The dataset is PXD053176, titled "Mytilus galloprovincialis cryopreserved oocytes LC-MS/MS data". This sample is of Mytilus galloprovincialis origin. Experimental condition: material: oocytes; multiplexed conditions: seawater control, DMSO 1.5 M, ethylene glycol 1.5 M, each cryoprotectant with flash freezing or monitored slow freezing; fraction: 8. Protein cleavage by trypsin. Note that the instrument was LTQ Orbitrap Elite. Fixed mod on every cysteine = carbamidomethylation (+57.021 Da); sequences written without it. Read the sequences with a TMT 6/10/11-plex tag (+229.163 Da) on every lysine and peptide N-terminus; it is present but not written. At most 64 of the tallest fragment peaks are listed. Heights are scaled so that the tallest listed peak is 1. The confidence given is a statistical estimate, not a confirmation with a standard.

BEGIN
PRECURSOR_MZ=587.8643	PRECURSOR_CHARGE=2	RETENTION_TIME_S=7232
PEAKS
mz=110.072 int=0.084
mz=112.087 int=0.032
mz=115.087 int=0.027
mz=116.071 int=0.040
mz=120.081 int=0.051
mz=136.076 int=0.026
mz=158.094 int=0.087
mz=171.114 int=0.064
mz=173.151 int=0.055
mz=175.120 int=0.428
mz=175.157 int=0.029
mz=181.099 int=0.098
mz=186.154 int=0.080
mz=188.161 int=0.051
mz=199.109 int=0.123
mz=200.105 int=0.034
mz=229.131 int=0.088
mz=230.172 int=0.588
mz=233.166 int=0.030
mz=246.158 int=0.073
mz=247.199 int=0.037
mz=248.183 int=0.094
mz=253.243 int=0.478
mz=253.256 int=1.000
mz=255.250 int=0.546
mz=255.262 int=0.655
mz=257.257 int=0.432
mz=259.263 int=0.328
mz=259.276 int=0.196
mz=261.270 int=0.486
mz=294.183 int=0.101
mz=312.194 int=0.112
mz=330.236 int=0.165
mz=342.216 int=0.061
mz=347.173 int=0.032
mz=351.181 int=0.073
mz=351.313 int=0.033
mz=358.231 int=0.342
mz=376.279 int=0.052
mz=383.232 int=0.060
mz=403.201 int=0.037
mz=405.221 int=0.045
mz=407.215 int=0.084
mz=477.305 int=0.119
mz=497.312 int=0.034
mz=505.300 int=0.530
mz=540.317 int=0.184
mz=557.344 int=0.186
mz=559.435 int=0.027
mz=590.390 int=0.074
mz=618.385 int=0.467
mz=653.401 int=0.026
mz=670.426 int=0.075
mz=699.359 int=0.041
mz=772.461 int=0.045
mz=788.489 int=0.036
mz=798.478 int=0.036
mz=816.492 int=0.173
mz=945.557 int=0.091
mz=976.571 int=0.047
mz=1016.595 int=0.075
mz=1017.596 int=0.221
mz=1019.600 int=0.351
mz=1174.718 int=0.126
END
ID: QFLPTLAR, firm, 99%
Modified residues: only the fixed ones
Theoretical neutral mass: 1173.7073 Da
Mass error: +5.8 ppm
Species: Mytilus galloprovincialis
Measured neutral mass: 1173.714 Da
Stretches of unproven order: P4-T5
Assigned peaks: 112.087 is imm. R-NH3, 120.081 is imm. F, 158.094 is y1-NH3, 175.120 is y1, 229.131 is y2-NH3, 230.172 is whole tag, 246.158 is y2, 294.183 is internal LPT-H2O, 312.194 is internal LPT, 330.236 is a1, 342.216 is y3-NH3, 358.231 is b1, 383.232 is internal PTLA, 477.305 is a2, 505.300 is b2, 540.317 is y5-NH3, 557.344 is y5, 590.390 is a3, 618.385 is b3, 653.401 is y6-NH3, 670.426 is y6, 788.489 is a5, 798.478 is b5-H2O, 816.492 is b5, 1174.718 is precursor